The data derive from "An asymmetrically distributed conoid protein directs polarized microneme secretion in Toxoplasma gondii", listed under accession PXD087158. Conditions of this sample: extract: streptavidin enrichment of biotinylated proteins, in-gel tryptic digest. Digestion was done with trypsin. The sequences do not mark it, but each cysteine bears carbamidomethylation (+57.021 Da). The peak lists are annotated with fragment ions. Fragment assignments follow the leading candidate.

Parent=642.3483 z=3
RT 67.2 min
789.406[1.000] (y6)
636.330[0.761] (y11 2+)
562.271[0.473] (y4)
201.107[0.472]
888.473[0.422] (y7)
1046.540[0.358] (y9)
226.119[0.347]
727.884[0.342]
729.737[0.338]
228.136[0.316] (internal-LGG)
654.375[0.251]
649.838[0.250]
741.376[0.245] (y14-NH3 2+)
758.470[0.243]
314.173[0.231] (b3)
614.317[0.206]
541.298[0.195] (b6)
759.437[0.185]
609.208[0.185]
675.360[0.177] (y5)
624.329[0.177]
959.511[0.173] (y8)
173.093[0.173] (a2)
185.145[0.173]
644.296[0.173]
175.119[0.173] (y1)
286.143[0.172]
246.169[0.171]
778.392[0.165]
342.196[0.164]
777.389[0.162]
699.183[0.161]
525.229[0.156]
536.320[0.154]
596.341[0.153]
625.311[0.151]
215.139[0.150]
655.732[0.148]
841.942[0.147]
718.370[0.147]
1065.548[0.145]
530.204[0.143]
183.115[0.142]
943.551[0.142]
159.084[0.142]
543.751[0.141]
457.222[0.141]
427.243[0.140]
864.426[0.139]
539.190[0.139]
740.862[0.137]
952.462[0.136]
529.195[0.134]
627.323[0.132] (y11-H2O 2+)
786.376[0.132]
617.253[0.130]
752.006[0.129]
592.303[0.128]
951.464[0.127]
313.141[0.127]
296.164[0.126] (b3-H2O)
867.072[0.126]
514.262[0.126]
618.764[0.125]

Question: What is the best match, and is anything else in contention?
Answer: EALLGGLPQSAVNLQCVR (0.99)

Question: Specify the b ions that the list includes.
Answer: b3 and b6.